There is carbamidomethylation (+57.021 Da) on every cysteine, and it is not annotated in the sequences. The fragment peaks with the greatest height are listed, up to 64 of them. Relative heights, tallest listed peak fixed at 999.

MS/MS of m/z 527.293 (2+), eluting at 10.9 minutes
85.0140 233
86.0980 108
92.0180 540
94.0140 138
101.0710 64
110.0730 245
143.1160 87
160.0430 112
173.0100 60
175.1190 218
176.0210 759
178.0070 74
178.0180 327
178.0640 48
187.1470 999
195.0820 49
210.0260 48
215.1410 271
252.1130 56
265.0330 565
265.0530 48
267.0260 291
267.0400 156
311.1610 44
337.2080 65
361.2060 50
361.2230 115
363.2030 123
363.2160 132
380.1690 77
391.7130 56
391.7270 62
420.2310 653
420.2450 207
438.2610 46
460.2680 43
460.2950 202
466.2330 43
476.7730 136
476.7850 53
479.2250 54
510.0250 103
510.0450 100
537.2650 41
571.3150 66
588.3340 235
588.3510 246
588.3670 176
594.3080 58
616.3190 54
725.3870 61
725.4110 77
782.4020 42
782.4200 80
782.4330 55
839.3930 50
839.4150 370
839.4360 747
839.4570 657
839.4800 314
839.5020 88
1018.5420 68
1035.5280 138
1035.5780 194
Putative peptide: TLGGHQVSVR - 99%
PTMs: none; Molecular formula: C44H76N16O14; Calculated mass: 1052.5727 Da; Matched intensity: 38%; From protein: Large ribosomal subunit protein bL9 (rplI, A0A423V683); Location: 123-132; Taxon: Streptomyces globisporus
What each peak is:
m/z 187.15: a2
m/z 839.46: y8
m/z 420.23: y8^2
m/z 215.14: b2
m/z 588.35: y5
m/z 110.07: immonium H
m/z 175.12: y1
m/z 460.30: y4
m/z 476.77: y9^2
m/z 363.20: y6^2
m/z 361.22: y3
m/z 86.10: immonium L/I
m/z 380.17: GGHQ internal
m/z 725.41: y6
m/z 571.32: y5-17
m/z 101.07: immonium Q
m/z 391.73: y7^2
m/z 594.31: b6
m/z 252.11: GGH internal
m/z 782.43: y7

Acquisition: Sample species: Streptomyces globisporus. Mycelium sonicated in ammonium bicarbonate, TCA/acetone precipitation, DTT reduction, iodoacetamide alkylation, trypsin/LysC digestion; microflow C18 LC (90 min gradient) on a TripleTOF 5600, positive ESI, data-dependent acquisition. Conditions of this sample: material: mycelium; setting: rhizosphere isolate of wild medicinal plants; medium: ISP-4 broth; time: 3 days growth; extract: intracellular proteins, tryptic digest. The peptides come from proteins digested with trypsin. Acquisition was done on TripleTOF 5600.